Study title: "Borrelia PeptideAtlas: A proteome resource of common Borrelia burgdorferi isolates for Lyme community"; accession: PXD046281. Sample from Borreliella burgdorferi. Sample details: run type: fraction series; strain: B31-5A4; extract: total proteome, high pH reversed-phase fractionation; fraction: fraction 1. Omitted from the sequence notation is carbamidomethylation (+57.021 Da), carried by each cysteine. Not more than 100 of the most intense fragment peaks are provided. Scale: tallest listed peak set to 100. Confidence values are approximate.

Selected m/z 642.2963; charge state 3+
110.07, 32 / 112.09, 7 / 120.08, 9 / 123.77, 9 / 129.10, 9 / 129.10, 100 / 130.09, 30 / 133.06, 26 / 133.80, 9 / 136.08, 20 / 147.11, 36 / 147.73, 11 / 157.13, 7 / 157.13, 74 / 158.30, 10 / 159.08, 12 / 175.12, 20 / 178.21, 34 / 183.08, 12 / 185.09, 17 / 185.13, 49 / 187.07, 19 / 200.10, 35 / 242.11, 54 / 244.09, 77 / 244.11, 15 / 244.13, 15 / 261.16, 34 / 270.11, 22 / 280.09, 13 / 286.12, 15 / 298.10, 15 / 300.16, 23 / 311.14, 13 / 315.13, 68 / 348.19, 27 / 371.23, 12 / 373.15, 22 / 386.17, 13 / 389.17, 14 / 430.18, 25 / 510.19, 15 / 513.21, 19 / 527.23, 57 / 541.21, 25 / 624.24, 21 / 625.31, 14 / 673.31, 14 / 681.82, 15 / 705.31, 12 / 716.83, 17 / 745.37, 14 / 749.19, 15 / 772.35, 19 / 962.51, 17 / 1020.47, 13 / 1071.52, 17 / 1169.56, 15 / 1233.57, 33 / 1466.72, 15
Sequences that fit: unknown
Observed mass: 1923.867 Da